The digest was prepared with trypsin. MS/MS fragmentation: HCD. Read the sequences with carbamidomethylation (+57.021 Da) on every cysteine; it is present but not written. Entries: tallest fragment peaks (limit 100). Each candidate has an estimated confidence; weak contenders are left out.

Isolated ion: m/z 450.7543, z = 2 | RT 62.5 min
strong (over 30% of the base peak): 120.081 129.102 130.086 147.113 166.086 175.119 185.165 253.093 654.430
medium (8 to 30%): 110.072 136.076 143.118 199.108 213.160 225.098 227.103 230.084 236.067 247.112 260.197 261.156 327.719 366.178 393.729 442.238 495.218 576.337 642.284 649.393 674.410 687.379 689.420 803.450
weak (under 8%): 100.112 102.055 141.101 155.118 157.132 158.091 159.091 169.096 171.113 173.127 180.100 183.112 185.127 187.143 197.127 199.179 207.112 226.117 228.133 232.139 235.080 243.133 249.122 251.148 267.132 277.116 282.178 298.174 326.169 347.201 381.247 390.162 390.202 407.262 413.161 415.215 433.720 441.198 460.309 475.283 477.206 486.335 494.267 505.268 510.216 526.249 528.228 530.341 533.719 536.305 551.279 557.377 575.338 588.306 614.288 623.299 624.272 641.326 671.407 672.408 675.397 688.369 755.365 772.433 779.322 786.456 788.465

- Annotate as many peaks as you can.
  147.113 y_1 | 129.102 y_1-18 | 130.086 y_1-17 | 199.108 a_2 | 260.197 y_2 | 227.103 b_2 | 674.410 y_6 | 442.238 parent-17^2 | 326.169 b_3 | 298.174 a_3 | 528.228 b_5 | 575.338 y_5 | 623.299 b_6-18 | 102.055 a_1 | 510.216 b_5-18

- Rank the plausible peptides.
  EPVSDILK, probability 0.85; or PEVSDILK, probability 0.10
The peaks leave doubt about the order of one residue pair.
Another precursor seems to contribute: DHLEFLK, charge 2, m/z 451.24; its peaks: 253.093 b_2 | 366.178 b_3 | 495.218 b_4 | 536.305 y_4 | 642.284 b_5 | 649.393 y_5 | 786.456 y_6